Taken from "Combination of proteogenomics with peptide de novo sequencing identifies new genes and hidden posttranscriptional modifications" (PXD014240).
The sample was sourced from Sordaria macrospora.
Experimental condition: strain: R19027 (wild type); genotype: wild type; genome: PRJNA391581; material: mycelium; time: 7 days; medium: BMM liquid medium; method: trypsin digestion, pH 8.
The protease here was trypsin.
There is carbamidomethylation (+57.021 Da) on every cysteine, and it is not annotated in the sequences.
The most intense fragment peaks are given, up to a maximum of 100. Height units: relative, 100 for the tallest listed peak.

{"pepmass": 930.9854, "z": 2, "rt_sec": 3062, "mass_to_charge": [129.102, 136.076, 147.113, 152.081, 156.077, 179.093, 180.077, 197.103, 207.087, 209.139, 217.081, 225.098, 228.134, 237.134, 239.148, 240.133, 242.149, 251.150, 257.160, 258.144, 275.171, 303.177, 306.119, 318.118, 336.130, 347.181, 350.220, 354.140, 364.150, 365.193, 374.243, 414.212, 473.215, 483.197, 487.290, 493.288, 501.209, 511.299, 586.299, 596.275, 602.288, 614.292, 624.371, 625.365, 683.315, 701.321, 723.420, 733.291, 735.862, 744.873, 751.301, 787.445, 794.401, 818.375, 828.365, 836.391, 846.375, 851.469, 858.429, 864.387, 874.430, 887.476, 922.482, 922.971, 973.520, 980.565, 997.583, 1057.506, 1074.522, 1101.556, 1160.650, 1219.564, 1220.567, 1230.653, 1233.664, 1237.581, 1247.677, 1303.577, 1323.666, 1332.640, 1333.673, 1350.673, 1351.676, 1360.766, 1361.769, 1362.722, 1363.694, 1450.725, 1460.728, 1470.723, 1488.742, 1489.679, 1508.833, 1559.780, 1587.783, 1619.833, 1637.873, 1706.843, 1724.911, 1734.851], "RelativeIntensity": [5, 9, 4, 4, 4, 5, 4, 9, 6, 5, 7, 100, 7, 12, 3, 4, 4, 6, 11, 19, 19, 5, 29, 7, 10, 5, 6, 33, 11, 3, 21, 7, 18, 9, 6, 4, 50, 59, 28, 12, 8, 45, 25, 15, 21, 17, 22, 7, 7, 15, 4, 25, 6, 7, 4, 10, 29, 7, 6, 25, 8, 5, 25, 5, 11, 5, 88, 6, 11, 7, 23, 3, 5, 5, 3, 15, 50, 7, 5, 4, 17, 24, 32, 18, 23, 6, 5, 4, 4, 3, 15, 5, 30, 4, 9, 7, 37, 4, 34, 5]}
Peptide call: HSEFISYPIYLHVQK
Probability correct: 0.99
Chemical formula: C89H129N21O23; Calculated monoisotopic mass: 1859.9570 Da; Error: -0.4 ppm; Share of listed intensity explained: 67%; Backbone bonds with an ion: 12 of 14; Residues the ladder does not order: H1-S2, P8-I9
Peak annotations: b2 at 225.098, y8 at 997.583, y4 at 511.299, y10 at 1247.677, b4 at 501.209, b5 at 614.292, b3 at 354.140, b11 M+1 at 1351.676, b7-H2O at 846.375, a5 at 586.299, y6 at 787.445, b7 at 864.387, b11 at 1350.673, y11 M+1 at 1361.769, y9 at 1160.650, int PIYLHV at 723.420, y3 at 374.243, b6-H2O at 683.315, y2 at 275.171, y2-NH3 at 258.144, a4 at 473.215, y11 at 1360.766, b6 at 701.321, b10 at 1237.581, int HV at 237.134, b9 at 1074.522, y2-H2O at 257.160, int SEF at 364.150, a7 at 836.391, b3-H2O at 336.130, immonium Y at 136.076, a2 at 197.103, b4-H2O at 483.197, int VQ at 228.134, y13-NH3 at 1619.833, int YLH at 414.212, int SE at 217.081, int LHV at 350.220, int LH at 251.150, int PIYL at 487.290, b2-H2O at 207.087, y10-NH3 at 1230.653, int HV-CO at 209.139, y1-H2O at 129.102, y1 at 147.113, y4-H2O at 493.288, int HVQ at 365.193
Another precursor seems to contribute: GALMSVDDELQTPSDQR, 2+, precursor 931.43. Ions: b3 at 242.149, y2 at 303.177, y5 at 602.288, y11 at 1303.577, y13 at 1489.679